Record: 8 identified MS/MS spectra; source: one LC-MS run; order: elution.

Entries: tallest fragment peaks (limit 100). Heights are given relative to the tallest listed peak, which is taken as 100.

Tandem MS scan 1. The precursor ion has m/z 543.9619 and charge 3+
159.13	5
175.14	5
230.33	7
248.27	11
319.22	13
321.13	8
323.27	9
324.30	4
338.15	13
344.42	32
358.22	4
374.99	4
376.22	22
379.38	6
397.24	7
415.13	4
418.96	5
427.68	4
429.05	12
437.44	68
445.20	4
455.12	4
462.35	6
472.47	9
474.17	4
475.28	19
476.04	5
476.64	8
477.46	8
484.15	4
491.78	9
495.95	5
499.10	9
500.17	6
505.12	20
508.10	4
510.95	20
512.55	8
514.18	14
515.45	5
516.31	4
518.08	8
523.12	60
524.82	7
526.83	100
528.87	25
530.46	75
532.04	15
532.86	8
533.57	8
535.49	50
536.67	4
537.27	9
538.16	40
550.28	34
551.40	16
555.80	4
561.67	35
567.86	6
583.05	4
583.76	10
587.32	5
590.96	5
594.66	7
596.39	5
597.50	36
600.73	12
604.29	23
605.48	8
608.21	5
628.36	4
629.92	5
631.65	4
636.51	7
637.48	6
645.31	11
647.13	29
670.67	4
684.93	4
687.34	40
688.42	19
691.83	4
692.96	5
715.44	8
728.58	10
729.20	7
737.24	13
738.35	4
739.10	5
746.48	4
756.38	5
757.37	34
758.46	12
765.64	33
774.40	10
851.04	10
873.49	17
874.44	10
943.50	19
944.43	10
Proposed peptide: [+229.1629]-QGDGK[+42.0106]WHLVYR
Assignment confidence: 0.99
Lower-ranked matches: -
Modified residues: a TMT 6/10/11-plex tag on the N-terminus and acetylation on K5
Molecular formula: C72[13C]4H113N20[15N]O19
Error: +0.8 ppm
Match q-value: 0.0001
Protein match: Copine-1 (CPNE1, Q99829)
Precursor neutral mass: 1628.864 Da
Stretches of unproven order: none
Matched peaks:
- 159.13: immonium W
- 175.14: y1
- 321.13: y2-17
- 338.15: y2
- 344.42: y5^2+
- 358.22: b1
- 379.38: b5^2+
- 397.24: b2-18
- 415.13: b2
- 437.44: y6^2+ or y3
- 472.47: b6^2+
- 530.46: b3
- 538.16: parent-18^3+
- 550.28: y4
- 551.40: y4 13C
- 587.32: b4
- 597.50: b8^2+
- 647.13: b9^2+
- 687.34: y5
- 688.42: y5 13C
- 728.58: b10^2+
- 757.37: b5
- 758.46: b5 13C
- 873.49: y6
- 874.44: y6 13C
- 943.50: b6
- 944.43: b6 13C

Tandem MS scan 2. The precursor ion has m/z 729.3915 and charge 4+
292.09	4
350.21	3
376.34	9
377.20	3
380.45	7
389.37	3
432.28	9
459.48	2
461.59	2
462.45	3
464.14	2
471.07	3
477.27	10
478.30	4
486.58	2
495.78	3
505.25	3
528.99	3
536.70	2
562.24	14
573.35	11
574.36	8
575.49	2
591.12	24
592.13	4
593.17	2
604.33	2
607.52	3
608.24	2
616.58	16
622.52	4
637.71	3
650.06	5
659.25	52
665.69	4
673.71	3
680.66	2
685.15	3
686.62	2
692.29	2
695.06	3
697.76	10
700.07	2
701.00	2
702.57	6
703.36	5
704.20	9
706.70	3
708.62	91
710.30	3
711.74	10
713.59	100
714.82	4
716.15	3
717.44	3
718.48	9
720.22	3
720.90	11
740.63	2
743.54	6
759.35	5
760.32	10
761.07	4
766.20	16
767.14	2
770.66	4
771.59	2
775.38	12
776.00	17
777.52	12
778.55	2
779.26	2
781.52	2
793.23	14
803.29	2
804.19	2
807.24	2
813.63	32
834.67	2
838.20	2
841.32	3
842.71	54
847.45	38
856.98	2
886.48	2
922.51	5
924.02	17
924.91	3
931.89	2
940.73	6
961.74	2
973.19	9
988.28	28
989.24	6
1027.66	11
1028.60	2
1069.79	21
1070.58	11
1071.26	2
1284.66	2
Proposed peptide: [+229.1629]-GPVHIVHSENWVVYQYWNTK[+229.1629]
Assignment confidence: 0.99
Lower-ranked matches: -
Modified residues: a TMT 6/10/11-plex tag on the N-terminus and a TMT 6/10/11-plex tag on K20
Molecular formula: C132[13C]8H202N32[15N]2O34
Error: +1.3 ppm
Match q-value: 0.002
Protein match: ER membrane protein complex subunit 1 (EMC1, Q8N766)
Precursor neutral mass: 2913.537 Da
Stretches of unproven order: G1-W11
Matched peaks:
- 376.34: y1
- 377.20: y1 13C
- 477.27: y2
- 478.30: y2 13C
- 562.24: b13^3+
- 573.35: y3-18
- 591.12: y3
- 592.13: y3 13C
- 616.58: b14^3+ or y7^2+
- 659.25: b15^3+
- 713.59: b16^3+
- 743.54: b11^2+
- 759.35: y4-18
- 775.38: b17^3+
- 777.52: y4
- 778.55: y4 13C
- 793.23: b12^2+
- 813.63: b18^3+
- 842.71: b13^2+
- 847.45: b19^3+
- 922.51: y5-18
- 924.02: b14^2+
- 988.28: b15^2+
- 1069.79: b16^2+

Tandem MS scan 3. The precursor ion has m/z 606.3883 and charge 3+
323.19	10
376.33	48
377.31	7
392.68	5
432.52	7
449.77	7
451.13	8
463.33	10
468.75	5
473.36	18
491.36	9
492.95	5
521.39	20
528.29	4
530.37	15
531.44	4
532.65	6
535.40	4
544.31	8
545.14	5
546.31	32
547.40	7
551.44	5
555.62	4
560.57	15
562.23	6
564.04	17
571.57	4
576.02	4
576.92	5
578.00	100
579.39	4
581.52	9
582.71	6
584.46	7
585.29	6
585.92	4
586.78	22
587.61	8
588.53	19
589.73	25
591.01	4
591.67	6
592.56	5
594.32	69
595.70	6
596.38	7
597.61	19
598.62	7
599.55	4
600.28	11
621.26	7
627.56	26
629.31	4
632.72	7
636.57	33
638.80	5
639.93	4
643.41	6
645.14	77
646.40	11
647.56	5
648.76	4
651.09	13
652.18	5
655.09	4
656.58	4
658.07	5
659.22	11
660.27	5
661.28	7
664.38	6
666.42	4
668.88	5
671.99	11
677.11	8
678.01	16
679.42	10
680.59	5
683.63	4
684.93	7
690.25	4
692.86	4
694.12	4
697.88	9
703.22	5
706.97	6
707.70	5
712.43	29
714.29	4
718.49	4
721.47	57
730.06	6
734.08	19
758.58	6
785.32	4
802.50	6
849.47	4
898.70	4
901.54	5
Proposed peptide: [+229.1629]-TTVISAVGTIVK[+42.0106]K[+229.1629]
Assignment confidence: 0.99
Lower-ranked matches: -
Modified residues: a TMT 6/10/11-plex tag on the N-terminus, acetylation on K12 and a TMT 6/10/11-plex tag on K13
Molecular formula: C77[13C]8H151N17[15N]2O23
Error: -0.5 ppm
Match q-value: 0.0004
Protein match: SAP30-binding protein (SAP30BP, Q9UHR5)
Precursor neutral mass: 1816.143 Da
Stretches of unproven order: T1-A6, G8-T9
Matched peaks:
- 376.33: y1
- 377.31: y1 13C
- 451.13: b7^2+
- 521.39: b9-18^2+
- 530.37: b9^2+
- 546.31: y2
- 547.40: y2 13C
- 578.00: b10-18^2+
- 586.78: b10^2+
- 627.56: b11-18^2+ or y3-18
- 636.57: b11^2+
- 645.14: y3
- 712.43: b12-18^2+
- 721.47: b12^2+
- 758.58: y4
- 802.50: b6
- 901.54: b7

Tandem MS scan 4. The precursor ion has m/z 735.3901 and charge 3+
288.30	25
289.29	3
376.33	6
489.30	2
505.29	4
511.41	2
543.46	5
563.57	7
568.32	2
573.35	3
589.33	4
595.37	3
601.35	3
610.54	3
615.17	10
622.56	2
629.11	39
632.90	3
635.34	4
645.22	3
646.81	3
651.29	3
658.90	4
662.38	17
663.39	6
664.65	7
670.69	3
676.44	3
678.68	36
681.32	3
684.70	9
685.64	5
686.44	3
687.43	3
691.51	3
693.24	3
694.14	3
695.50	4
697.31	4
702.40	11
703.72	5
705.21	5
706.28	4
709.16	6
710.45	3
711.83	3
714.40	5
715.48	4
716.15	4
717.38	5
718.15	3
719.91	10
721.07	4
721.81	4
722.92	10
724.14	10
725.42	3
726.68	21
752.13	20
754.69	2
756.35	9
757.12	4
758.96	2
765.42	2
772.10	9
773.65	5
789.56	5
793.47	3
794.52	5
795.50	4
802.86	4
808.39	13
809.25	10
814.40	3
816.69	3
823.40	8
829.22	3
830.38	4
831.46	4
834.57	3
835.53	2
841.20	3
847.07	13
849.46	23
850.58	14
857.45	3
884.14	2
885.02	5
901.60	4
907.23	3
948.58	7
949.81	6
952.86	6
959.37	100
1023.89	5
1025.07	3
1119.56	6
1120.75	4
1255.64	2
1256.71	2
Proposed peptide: [+229.1629]-YVAVPAC[+57.0215]EHVFIWDLR
Assignment confidence: 0.99
Lower-ranked matches: -
Modified residues: a TMT 6/10/11-plex tag on the N-terminus and carbamidomethylation on C7
Molecular formula: C101[13C]4H155N24[15N]O25S
Error: +1.5 ppm
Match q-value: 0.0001
Protein match: WD repeat-containing protein 3 (WDR3, Q9UNX4)
Precursor neutral mass: 2203.148 Da
Stretches of unproven order: Y1-V4, P5-E8, W13-D14, L15-R16
Matched peaks:
- 288.30: y2
- 589.33: y4
- 629.11: b9^2+
- 662.38: b4
- 663.39: b4 13C
- 678.68: b10^2+
- 702.40: y5
- 752.13: b11^2+
- 772.10: y12^2+
- 808.39: b12^2+
- 831.46: y6-18
- 849.46: y6
- 850.58: y6 13C
- 948.58: y7
- 959.37: b14^2+
- 1119.56: b8
- 1120.75: b8 13C
- 1256.71: b9

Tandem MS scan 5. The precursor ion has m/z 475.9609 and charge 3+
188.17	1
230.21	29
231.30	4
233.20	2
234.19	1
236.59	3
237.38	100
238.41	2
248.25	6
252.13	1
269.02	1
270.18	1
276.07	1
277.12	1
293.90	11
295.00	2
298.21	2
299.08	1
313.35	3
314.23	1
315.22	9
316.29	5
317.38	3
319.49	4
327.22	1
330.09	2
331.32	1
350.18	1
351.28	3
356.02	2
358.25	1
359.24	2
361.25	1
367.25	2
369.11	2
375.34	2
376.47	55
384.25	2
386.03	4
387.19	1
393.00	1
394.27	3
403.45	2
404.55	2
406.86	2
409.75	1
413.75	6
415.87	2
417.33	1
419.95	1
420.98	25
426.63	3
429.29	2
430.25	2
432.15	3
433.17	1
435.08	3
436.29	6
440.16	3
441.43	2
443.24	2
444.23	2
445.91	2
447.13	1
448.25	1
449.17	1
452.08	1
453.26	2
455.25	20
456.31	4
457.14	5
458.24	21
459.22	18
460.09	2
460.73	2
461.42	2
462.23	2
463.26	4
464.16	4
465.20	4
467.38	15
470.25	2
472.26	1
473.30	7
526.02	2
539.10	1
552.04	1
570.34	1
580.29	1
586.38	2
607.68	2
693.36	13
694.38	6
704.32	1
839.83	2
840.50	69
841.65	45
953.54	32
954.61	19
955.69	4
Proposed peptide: [+229.1629]-SPSEPLIPK[+229.1629]
Assignment confidence: 0.85
Lower-ranked matches: -
Modified residues: a TMT 6/10/11-plex tag on the N-terminus and a TMT 6/10/11-plex tag on K9
Molecular formula: C60[13C]8H114N12[15N]2O18
Error: -2.5 ppm
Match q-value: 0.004
Protein match: Cell division control protein 6 homolog (CDC6, Q99741)
Precursor neutral mass: 1424.861 Da
Stretches of unproven order: S1-S3, E4-L6
Matched peaks:
- 237.38: y2^2+
- 293.90: y3^2+
- 376.47: y1
- 420.98: b6^2+
- 455.25: y2-18
- 463.26: y6^2+
- 586.38: y3
- 840.50: b6
- 841.65: b6 13C
- 953.54: b7
- 954.61: b7 13C

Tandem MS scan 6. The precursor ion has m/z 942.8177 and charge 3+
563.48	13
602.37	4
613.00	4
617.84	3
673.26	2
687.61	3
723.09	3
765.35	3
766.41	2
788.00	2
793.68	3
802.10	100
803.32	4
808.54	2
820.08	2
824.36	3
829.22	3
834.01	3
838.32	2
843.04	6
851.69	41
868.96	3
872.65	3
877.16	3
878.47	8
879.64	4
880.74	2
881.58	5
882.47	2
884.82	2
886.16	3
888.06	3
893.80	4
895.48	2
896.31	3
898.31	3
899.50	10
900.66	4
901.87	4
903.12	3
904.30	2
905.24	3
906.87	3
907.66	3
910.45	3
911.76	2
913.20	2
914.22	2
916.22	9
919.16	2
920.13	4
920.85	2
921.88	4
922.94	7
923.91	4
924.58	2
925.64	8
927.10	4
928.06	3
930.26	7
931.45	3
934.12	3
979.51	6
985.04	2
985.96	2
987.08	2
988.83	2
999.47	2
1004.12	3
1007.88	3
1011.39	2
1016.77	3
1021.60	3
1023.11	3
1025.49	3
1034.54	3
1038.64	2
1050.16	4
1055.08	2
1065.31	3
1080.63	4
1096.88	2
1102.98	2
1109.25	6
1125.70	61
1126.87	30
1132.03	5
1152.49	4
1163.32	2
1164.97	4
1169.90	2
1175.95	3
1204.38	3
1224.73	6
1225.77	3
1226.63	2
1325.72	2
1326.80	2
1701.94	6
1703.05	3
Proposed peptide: [+229.1629]-VC[+57.0215]LYLTSC[+57.0215]VNYVPEPENSALLR
Assignment confidence: 0.99
Lower-ranked matches: -
Modified residues: a TMT 6/10/11-plex tag on the N-terminus, carbamidomethylation on C2 and carbamidomethylation on C8
Molecular formula: C122[13C]4H201N30[15N]O38S2
Error: +0.6 ppm
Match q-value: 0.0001
Protein match: 26S proteasome non-ATPase regulatory subunit 2 (PSMD2, Q13200)
Precursor neutral mass: 2825.431 Da
Stretches of unproven order: V1-L3, S7-V9, N10-Y11, P13-E14, P15-R22
Matched peaks:
- 563.48: y10^2+
- 602.37: b3
- 765.35: b4
- 766.41: b4 13C
- 802.10: b11^2+
- 851.69: b12^2+
- 878.47: b5
- 879.64: b5 13C
- 899.50: y8
- 900.66: y8 13C
- 916.22: y16-17^2+
- 979.51: b6
- 1125.70: y10
- 1126.87: y10 13C
- 1224.73: y11
- 1225.77: y11 13C
- 1325.72: b9
- 1701.94: b12
- 1703.05: b12 13C

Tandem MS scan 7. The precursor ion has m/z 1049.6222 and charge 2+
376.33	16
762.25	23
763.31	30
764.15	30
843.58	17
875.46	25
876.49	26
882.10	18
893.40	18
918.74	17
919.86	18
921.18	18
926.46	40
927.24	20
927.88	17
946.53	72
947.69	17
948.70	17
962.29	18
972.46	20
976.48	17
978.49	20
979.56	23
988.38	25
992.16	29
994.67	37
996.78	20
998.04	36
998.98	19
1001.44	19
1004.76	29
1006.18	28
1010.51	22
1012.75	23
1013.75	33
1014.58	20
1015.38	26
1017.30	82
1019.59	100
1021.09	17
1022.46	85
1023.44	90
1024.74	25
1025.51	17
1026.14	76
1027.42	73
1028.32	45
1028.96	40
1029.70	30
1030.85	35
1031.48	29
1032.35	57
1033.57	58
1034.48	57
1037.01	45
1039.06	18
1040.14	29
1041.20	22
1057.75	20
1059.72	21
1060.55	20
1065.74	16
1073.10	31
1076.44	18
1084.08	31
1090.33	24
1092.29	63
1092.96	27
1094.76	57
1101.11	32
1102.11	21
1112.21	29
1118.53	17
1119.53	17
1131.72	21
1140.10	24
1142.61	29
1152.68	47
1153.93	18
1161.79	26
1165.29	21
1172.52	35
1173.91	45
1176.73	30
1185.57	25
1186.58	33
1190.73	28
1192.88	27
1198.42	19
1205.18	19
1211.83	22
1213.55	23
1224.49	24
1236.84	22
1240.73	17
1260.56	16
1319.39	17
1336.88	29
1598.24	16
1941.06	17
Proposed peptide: [+229.1629]-SALFNLALLYSQTAK[+229.1629]
Assignment confidence: 0.90
Lower-ranked matches: -
Modified residues: a TMT 6/10/11-plex tag on the N-terminus and a TMT 6/10/11-plex tag on K15
Molecular formula: C92[13C]8H162N20[15N]2O26
Error: +2.8 ppm
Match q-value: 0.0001
Protein match: Protein O-mannosyl-transferase TMTC3 (TMTC3, Q6ZXV5)
Precursor neutral mass: 2097.230 Da
Stretches of unproven order: S1-N5, S11-A14
Matched peaks:
- 376.33: y1
- 762.25: b5
- 763.31: y5
- 875.46: b6
- 926.46: y6
- 946.53: b7
- 947.69: b7 13C
- 1059.72: b8
- 1152.68: y8
- 1172.52: b9
- 1336.88: y10

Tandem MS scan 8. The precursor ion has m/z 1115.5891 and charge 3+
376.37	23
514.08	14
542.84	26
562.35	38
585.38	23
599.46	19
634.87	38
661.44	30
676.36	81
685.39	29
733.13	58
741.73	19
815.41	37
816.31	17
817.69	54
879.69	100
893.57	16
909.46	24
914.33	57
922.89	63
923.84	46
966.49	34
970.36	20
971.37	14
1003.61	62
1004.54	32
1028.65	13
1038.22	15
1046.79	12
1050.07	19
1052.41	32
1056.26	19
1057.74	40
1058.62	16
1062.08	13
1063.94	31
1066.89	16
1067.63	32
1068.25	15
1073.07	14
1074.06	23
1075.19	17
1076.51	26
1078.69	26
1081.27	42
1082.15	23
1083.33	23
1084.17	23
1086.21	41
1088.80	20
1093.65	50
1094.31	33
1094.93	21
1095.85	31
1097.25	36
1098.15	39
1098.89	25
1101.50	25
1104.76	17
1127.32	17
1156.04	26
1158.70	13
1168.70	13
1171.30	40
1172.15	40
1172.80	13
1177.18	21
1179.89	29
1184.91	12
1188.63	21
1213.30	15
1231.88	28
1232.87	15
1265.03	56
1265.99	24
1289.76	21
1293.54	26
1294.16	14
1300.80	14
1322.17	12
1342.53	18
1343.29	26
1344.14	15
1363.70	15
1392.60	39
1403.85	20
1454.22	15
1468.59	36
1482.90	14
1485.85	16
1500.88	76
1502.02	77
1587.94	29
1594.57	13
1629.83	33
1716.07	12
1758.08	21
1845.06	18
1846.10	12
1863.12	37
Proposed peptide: [+229.1629]-TSQTWHGGIATIFQSPGDEVWGVVWK[+229.1629]
Assignment confidence: 0.99
Lower-ranked matches: -
Modified residues: a TMT 6/10/11-plex tag on the N-terminus and a TMT 6/10/11-plex tag on K26
Molecular formula: C150[13C]8H232N36[15N]2O42
Error: +1.8 ppm
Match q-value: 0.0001
Protein match: Gamma-glutamylcyclotransferase (GGCT, O75223)
Precursor neutral mass: 3343.745 Da
Stretches of unproven order: T1-H6, G17-D18, E19-V20
Matched peaks:
- 376.37: y1
- 542.84: b8^2+
- 562.35: y2
- 599.46: b9^2+
- 634.87: b10^2+
- 661.44: y3
- 685.39: b11^2+
- 815.41: b13^2+ or b5-18
- 817.69: y5
- 879.69: b14^2+
- 922.89: b15^2+
- 970.36: b6
- 971.37: b6 13C
- 1003.61: y6
- 1004.54: y6 13C
- 1057.74: b18^2+
- 1188.63: y20^2+
- 1231.88: y8
- 1232.87: y8 13C
- 1265.03: b21^2+
- 1293.54: b22^2+
- 1392.60: b24^2+
- 1403.85: y10
- 1482.90: b12 or y11-18
- 1500.88: y11
- 1502.02: y11 13C
- 1587.94: y12
- 1629.83: b13
- 1716.07: y13
- 1758.08: b14
- 1845.06: b15
- 1846.10: b15 13C
- 1863.12: y14

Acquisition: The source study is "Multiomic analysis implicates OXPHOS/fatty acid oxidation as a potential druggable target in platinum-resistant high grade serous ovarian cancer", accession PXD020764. The sample is from Homo sapiens. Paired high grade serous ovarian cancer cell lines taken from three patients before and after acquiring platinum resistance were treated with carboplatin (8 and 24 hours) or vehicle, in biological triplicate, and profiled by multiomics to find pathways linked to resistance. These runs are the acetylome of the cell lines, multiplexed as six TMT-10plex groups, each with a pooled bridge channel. Cell lysates digested, acetyl-lysine peptides enriched with an antibody, TMT-10plex labelled with a pooled bridge channel, analysed by LC-MS/MS on an Orbitrap Fusion. Sample details: material: cells; health: high grade serous ovarian cancer; extract: acetyl-lysine peptide enrichment (acetylome); multiplexed conditions: cell line pairs (platinum-sensitive and resistant), carboplatin 8 h, 24 h or vehicle, plus bridge channel. Proteins were proteolysed with trypsin. Fragment spectra were generated by CID and measured on Orbitrap Fusion. Low-resolution MS/MS; allow 0.5 m/z on fragment masses.